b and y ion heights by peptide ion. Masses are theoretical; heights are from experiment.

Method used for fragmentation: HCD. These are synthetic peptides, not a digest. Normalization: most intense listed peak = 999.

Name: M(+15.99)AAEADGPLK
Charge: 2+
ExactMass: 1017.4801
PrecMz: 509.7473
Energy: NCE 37
| Product m/z | Abund | label |
| --- | --- | --- |
| 147.113 | 306 | y1 |
| 219.080 | 524 | b2 |
| 260.197 | 73 | y2 |
| 290.117 | 173 | b3 |
| 357.250 | 268 | y3 |
| 414.271 | 999 | y4 |
| 419.159 | 20 | b4 |
| 529.298 | 276 | y5 |
| 600.335 | 366 | y6 |
| 662.245 | 10 | b7 |
| 729.378 | 332 | y7 |
| 800.415 | 510 | y8 |
| 871.452 | 215 | y9 |
//

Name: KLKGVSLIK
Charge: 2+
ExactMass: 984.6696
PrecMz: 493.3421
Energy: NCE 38
| Product m/z | Abund | label |
| --- | --- | --- |
| 147.113 | 999 | y1 |
| 242.186 | 338 | b2 |
| 260.197 | 399 | y2 |
| 363.747 | 33 | b7²⁺ |
| 370.281 | 155 | b3 |
| 372.753 | 63 | y7²⁺ |
| 373.281 | 82 | y3 |
| 427.303 | 27 | b4 |
| 429.295 | 15 | y8²⁺ |
| 460.313 | 300 | y4 |
| 526.371 | 129 | b5 |
| 559.381 | 87 | y5 |
| 613.403 | 213 | b6 |
| 616.403 | 638 | y6 |
| 726.487 | 647 | b7 |
| 744.498 | 839 | y7 |
| 839.571 | 126 | b8 |
| 857.582 | 338 | y8 |
//

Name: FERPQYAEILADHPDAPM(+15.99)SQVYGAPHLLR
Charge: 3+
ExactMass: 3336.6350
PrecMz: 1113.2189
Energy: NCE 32
| Product m/z | Abund | label |
| --- | --- | --- |
| 175.119 | 240 | y1 |
| 277.118 | 39 | b2 |
| 288.203 | 84 | y2 |
| 401.287 | 54 | y3 |
| 433.219 | 218 | b3 |
| 511.241 | 71 | b8²⁺ |
| 538.346 | 37 | y4 |
| 567.783 | 72 | b9²⁺ |
| 624.325 | 51 | b10²⁺ |
| 635.399 | 430 | y5 |
| 706.436 | 88 | y6 |
| 742.888 | 128 | y13²⁺ |
| 763.457 | 248 | y7 |
| 785.886 | 201 | b13²⁺ |
| 884.446 | 243 | y16²⁺ |
| 891.926 | 452 | b15²⁺ |
| 892.431 | 999 | b7 |
| 926.521 | 325 | y8 |
| 952.975 | 68 | y17²⁺ |
| 1021.474 | 198 | b8 |
| 1025.589 | 219 | y9 |
| 1102.549 | 90 | y20²⁺ |
| 1134.558 | 102 | b9 |
| 1153.648 | 120 | y10 |
| 1240.680 | 130 | y11 |
| 1247.642 | 113 | b10 |
| 1318.679 | 121 | b11 |
| 1433.706 | 618 | b12 |
| 1484.768 | 109 | y13 |
| 1555.805 | 75 | y14 |
| 1570.765 | 256 | b13 |
| 1595.791 | 45 | y28²⁺ |
| 1767.885 | 65 | y16 |
//

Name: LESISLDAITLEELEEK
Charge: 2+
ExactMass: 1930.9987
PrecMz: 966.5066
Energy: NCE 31
| Product m/z | Abund | label |
| --- | --- | --- |
| 147.113 | 106 | y1 |
| 243.134 | 252 | b2 |
| 330.166 | 588 | b3 |
| 443.250 | 966 | b4 |
| 647.325 | 135 | y5 |
| 776.367 | 197 | y6 |
| 829.430 | 147 | b8 |
| 990.499 | 620 | y8 |
| 1103.583 | 277 | y9 |
| 1174.620 | 405 | y10 |
| 1289.647 | 620 | y11 |
| 1402.731 | 315 | y12 |
| 1489.763 | 999 | y13 |
//

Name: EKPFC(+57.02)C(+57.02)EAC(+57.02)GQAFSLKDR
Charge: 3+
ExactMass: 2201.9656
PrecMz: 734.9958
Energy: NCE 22
| Product m/z | Abund | label |
| --- | --- | --- |
| 175.119 | 49 | y1 |
| 258.145 | 34 | b2 |
| 290.146 | 15 | y2 |
| 309.682 | 6 | y5²⁺ |
| 355.198 | 7 | b3 |
| 383.216 | 33 | y6²⁺ |
| 418.241 | 29 | y3 |
| 418.735 | 27 | y7²⁺ |
| 482.764 | 13 | y8²⁺ |
| 502.266 | 9 | b4 |
| 511.275 | 28 | y9²⁺ |
| 531.325 | 24 | y4 |
| 591.290 | 29 | y10²⁺ |
| 618.357 | 71 | y5 |
| 620.233 | 11 | b10²⁺ |
| 626.809 | 28 | y11²⁺ |
| 662.297 | 8 | b5 |
| 684.263 | 32 | b11²⁺ |
| 691.330 | 20 | y12²⁺ |
| 719.781 | 36 | b12²⁺ |
| 765.425 | 99 | y6 |
| 771.345 | 46 | y13²⁺ |
| 793.315 | 9 | b13²⁺ |
| 836.462 | 77 | y7 |
| 851.361 | 51 | y14²⁺ |
| 924.895 | 40 | y15²⁺ |
| 951.370 | 11 | b7 |
| 973.421 | 999 | y16²⁺ |
| 1014.934 | 48 | b17²⁺ |
| 1021.543 | 33 | y9 |
| 1022.407 | 13 | b8 |
| 1181.573 | 12 | y10 |
| 1239.459 | 10 | b10 |
| 1252.610 | 9 | y11 |
| 1367.518 | 9 | b11 |
//

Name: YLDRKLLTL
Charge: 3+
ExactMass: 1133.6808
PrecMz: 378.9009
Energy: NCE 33
| Product m/z | Abund | label |
| --- | --- | --- |
| 132.102 | 999 | y1 |
| 233.150 | 779 | y2 |
| 277.155 | 138 | b2 |
| 372.261 | 111 | y6²⁺ |
| 395.235 | 133 | b6²⁺ |
| 429.774 | 383 | y7²⁺ |
| 451.777 | 39 | b7²⁺ |
| 486.316 | 417 | y8²⁺ |
| 548.283 | 176 | b4 |
| 676.378 | 238 | b5 |
| 789.462 | 130 | b6 |
| 858.541 | 185 | y7 |
//

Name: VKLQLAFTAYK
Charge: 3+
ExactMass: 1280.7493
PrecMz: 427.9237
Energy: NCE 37
| Product m/z | Abund | label |
| --- | --- | --- |
| 147.113 | 709 | y1 |
| 228.171 | 186 | b2 |
| 291.702 | 26 | b5²⁺ |
| 310.176 | 999 | y2 |
| 315.168 | 18 | y5²⁺ |
| 341.255 | 85 | b3 |
| 381.213 | 647 | y3 |
| 451.279 | 21 | b8²⁺ |
| 469.313 | 103 | b4 |
| 482.261 | 593 | y4 |
| 582.397 | 72 | b5 |
| 629.329 | 383 | y5 |
| 653.434 | 53 | b6 |
| 700.366 | 135 | y6 |
| 813.451 | 29 | y7 |
| 941.509 | 20 | y8 |
//

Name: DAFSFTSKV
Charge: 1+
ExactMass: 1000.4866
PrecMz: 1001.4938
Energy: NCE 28
| Product m/z | Abund | label |
| --- | --- | --- |
| 187.071 | 110 | b2 |
| 246.181 | 411 | y2 |
| 333.213 | 539 | y3 |
| 334.140 | 575 | b3 |
| 421.172 | 718 | b4 |
| 434.261 | 999 | y4 |
| 568.240 | 253 | b5 |
| 581.329 | 524 | y5 |
| 668.361 | 680 | y6 |
| 669.288 | 569 | b6 |
| 756.320 | 217 | b7 |
| 815.430 | 338 | y7 |
| 886.467 | 383 | y8 |
//

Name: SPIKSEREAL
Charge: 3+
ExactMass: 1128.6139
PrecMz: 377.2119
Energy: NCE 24
| Product m/z | Abund | label |
| --- | --- | --- |
| 132.102 | 115 | y1 |
| 185.092 | 96 | b2 |
| 203.139 | 17 | y2 |
| 213.639 | 5 | b4²⁺ |
| 257.155 | 2 | b5²⁺ |
| 298.176 | 18 | b3 |
| 321.676 | 1 | b6²⁺ |
| 332.182 | 2 | y3 |
| 352.682 | 7 | y6²⁺ |
| 399.727 | 16 | b7²⁺ |
| 416.730 | 237 | y7²⁺ |
| 426.271 | 9 | b4 |
| 473.272 | 702 | y8²⁺ |
| 488.283 | 25 | y4 |
| 499.767 | 360 | b9²⁺ |
| 521.798 | 999 | y9²⁺ |
| 617.325 | 19 | y5 |
| 704.357 | 191 | y6 |
| 832.452 | 101 | y7 |
| 945.536 | 13 | y8 |
//

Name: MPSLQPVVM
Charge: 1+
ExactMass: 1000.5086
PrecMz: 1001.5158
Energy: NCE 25
| Product m/z | Abund | label |
| --- | --- | --- |
| 229.101 | 39 | b2 |
| 249.127 | 92 | y2 |
| 429.217 | 99 | b4 |
| 445.248 | 605 | y4 |
| 557.275 | 999 | b5 |
| 573.307 | 134 | y5 |
| 753.396 | 305 | b7 |
| 852.465 | 439 | b8 |
| 870.475 | 51 | y8 |
//

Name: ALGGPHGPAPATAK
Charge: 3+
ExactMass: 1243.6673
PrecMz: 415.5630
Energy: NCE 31
| Product m/z | Abund | label |
| --- | --- | --- |
| 147.113 | 225 | y1 |
| 185.128 | 140 | b2 |
| 218.150 | 157 | y2 |
| 267.145 | 35 | b6²⁺ |
| 319.198 | 81 | y3 |
| 379.701 | 31 | b9²⁺ |
| 425.233 | 93 | y9²⁺ |
| 428.227 | 32 | b10²⁺ |
| 473.759 | 75 | y10²⁺ |
| 487.287 | 205 | y5 |
| 502.270 | 73 | y11²⁺ |
| 530.780 | 999 | y12²⁺ |
| 587.322 | 155 | y13²⁺ |
| 655.377 | 167 | y7 |
| 712.399 | 312 | y8 |
| 849.458 | 66 | y9 |
//